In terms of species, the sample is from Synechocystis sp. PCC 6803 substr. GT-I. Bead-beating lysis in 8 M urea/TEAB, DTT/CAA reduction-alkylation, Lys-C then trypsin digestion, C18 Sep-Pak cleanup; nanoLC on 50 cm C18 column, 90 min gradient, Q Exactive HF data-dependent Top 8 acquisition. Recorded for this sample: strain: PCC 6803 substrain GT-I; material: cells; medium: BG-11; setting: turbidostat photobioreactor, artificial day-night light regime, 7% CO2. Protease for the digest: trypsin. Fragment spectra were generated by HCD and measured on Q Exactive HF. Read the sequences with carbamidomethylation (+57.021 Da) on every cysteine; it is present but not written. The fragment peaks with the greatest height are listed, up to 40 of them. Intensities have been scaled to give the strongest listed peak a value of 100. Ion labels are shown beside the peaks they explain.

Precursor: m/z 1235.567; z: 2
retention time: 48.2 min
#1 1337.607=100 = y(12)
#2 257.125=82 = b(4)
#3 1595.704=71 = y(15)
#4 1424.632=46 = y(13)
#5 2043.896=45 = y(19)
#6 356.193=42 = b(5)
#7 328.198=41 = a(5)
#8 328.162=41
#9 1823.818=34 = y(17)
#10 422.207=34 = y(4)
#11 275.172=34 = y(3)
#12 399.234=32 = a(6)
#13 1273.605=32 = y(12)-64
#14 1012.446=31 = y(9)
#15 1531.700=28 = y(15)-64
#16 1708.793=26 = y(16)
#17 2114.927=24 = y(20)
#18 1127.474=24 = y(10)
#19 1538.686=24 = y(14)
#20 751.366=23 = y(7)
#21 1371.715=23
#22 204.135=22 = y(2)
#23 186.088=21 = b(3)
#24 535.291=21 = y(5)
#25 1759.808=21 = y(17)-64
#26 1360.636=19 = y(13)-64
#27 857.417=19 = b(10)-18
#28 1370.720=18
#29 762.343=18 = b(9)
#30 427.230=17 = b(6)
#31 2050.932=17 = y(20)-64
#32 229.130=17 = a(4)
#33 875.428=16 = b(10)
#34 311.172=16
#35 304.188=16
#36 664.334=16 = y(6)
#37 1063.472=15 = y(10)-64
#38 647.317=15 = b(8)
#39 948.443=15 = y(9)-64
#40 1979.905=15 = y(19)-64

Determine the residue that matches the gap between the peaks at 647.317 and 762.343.
The distance between the peaks is 115.026, which fits the residue mass of aspartate (D), 115.027.

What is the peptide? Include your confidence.
GGAAVAGYDLGNSPLDCTSELM(ox)AGK
Conf.: 99%